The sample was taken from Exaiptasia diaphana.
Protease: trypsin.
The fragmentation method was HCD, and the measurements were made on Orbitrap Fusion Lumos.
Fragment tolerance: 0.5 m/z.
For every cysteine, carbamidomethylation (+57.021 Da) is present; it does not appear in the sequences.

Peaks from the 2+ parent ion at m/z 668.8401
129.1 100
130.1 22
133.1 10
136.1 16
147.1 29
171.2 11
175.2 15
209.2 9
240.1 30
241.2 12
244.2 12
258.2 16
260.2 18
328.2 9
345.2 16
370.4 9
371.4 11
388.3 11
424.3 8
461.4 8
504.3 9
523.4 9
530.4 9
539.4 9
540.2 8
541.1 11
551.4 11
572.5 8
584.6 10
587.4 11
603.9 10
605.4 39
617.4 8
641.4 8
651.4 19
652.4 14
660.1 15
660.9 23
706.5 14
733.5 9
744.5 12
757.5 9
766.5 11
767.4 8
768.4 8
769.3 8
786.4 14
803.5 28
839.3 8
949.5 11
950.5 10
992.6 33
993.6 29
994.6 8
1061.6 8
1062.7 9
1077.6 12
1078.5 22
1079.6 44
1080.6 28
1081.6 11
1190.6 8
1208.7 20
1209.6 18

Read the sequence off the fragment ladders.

Precursor at m/z 668.8401 and 2+, hence neutral mass 1335.666 Da.

The y ladder begins at 19.018 (water plus a proton) and is read from the C-terminus:
y1 147.1: +128.1 = K/Q
y2 260.2: +113.1 = L/I
y3 388.3: +128.1 = K/Q
y4 551.4: +163.1 = Y
y5 652.4: +101.0 = T
y6 766.5: +114.1 = N
y8 992.6: +226.1 = tentatively E + P, or L/I + L/I, order unknown
y9 1079.6: +87.0 = S
y10 1208.7: +129.1 = E
Between the last y ion and the whole peptide (MH+): 128.0 = K/Q

Start at 1.007 (a proton) and follow the b series from the N-terminus:
b2 258.2: +257.2 = tentatively A + W, or C(+57.02) + P, or E + K/Q, or R + T, order unknown
b3 345.2: +87.0 = S
b 786.4: +441.2 = a stretch of undetermined residues
b 949.5: +163.1 = Y
b 1077.6: +128.1 = K/Q
(MH+ - H2O) less the final b ion: 241.1 = tentatively K/Q + L/I, order unknown

These singly charged ions give only part of the sequence: (K/Q)ES[226.1]NTY(K/Q)L(K/Q). L stands for leucine or isoleucine, which have the same mass.

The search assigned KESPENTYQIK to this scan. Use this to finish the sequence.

- PE: calculated 226.095, observed 226.1
The whole peptide comes to 1335.667 Da, against 1335.666 measured.

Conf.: 99%
Interpreted peaks:
  147.1 y1
  260.2 y2
  388.3 y3
  551.4 y4
  652.4 y5
  766.5 y6
  992.6 y8
  1079.6 y9
  1208.7 y10
  258.2 b2
  345.2 b3
  786.4 b7
  949.5 b8
  1077.6 b9
  539.4 b9++
  129.1 y1-H2O
  1061.6 y9-H2O
  240.1 b2-H2O
  328.2 b3-NH3
  424.3 b4-H2O
  768.4 b7-H2O
  660.1 precursor-H2O++
  136.1 Y immonium
  1080.6 y9 iso1
  1209.6 y10 iso1